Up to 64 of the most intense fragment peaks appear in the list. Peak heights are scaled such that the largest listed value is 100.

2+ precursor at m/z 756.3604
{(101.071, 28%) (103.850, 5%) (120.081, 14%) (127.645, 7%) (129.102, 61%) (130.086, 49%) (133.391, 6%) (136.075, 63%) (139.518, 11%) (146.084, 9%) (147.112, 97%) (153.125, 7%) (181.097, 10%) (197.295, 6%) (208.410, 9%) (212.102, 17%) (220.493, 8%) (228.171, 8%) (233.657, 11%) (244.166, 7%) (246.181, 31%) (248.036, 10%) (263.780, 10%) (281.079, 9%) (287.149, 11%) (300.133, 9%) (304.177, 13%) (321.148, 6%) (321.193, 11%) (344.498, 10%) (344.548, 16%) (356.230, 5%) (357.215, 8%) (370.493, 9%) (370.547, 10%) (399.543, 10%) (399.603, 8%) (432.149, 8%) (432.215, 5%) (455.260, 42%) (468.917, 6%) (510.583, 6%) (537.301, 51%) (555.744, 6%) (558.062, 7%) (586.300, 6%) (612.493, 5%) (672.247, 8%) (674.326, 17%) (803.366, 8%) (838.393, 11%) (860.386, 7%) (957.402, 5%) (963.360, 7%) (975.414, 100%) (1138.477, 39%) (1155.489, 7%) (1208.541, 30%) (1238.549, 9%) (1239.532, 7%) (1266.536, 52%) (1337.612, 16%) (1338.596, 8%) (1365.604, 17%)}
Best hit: FRPGTDEGDYQVK
Reliability: 0.99
Modifications: none | Chemical formula: C66H98N18O23 | Theoretical neutral mass: 1510.7052 Da | Mass error: +0.7 ppm | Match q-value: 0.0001 | Neutral mass: 1510.706 Da
Peak annotations: b9 (975.414), y1 (147.112), Y immonium (136.075), y1-H2O (129.102), b11 (1266.536), y4 (537.301), y1-NH3 (130.086), b10 (1138.477), y2 (246.181), y11 (1208.541), Q immonium (101.071), b6 (674.326), b12 (1365.604), a12 (1337.612), F immonium (120.081), b2 (304.177), y7 (838.393), b2-NH3 (287.149), a11 (1238.549), y2-H2O (228.171), y3-NH3 (357.215), b7 (803.366), b8 (860.386), y3-H2O (356.230), b9-H2O (957.402)

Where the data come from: A multicistronic plasmid carrying several genes relevant to a synthetic cell, forming a partial minimal genome, was expressed in the recombinant PURE cell-free system. Conditions of this sample: material: cell-free expression reaction (PURE system); time: 16 h at 37 °C; extract: tryptic digest. Digest: trypsin. Acquisition instrument: Q Exactive.